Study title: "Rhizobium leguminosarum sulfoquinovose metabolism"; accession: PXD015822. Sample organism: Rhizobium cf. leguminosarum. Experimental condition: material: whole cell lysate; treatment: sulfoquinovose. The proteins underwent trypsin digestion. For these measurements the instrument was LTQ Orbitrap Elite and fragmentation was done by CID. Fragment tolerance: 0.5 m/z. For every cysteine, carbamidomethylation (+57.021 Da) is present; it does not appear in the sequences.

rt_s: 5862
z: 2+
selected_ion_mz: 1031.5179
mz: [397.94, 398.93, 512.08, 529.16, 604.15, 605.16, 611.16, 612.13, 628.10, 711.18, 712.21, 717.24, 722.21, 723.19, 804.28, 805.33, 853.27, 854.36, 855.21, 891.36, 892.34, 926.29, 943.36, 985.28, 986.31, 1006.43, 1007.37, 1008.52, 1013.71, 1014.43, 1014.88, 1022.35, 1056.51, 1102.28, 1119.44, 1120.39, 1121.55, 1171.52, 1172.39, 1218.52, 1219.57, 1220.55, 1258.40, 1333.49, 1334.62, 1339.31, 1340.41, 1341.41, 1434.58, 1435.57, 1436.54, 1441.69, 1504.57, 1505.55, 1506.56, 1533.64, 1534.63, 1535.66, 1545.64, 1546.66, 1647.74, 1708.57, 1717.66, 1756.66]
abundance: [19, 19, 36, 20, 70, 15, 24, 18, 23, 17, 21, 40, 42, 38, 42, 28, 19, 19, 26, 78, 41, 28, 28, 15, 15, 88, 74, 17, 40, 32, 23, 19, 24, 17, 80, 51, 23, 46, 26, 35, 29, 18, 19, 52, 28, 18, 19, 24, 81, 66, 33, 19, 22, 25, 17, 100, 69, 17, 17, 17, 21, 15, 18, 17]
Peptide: QTDAIVTDVLDSSISNDLR
Estimated probability: 0.99
Modified residues: none | Theoretical neutral mass: 2061.0226 Da | Error: -0.7 ppm | Intensity explained: 66% | Backbone bonds with an ion: 12 of 18 | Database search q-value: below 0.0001 | Observed mass: 2061.021 Da | Residues the ladder does not order: Q1-D3, A4-I5, N16-R19
Assignments: 397.94 = b4-H2O, 512.08 = b5-NH3, 529.16 = b5, 604.15 = y5, 605.16 = y5 isotope, 611.16 = b6-NH3, 628.10 = b6, 711.18 = b7-H2O, 712.21 = b7-NH3, 717.24 = y6, 804.28 = y7, 891.36 = y8, 892.34 = y8 isotope, 926.29 = b9-NH3, 943.36 = b9, 1006.43 = y9, 1022.35 = p-H2O 2+, 1056.51 = b10, 1119.44 = y10, 1120.39 = y10 isotope, 1171.52 = b11, 1172.39 = b11 isotope, 1218.52 = y11, 1219.57 = y11 isotope, 1258.40 = b12, 1333.49 = y12, 1334.62 = y12 isotope, 1434.58 = y13, 1435.57 = y13 isotope, 1533.64 = y14, 1534.63 = y14 isotope, 1545.64 = b15, 1546.66 = b15 isotope, 1717.66 = y16, 1756.66 = b17-H2O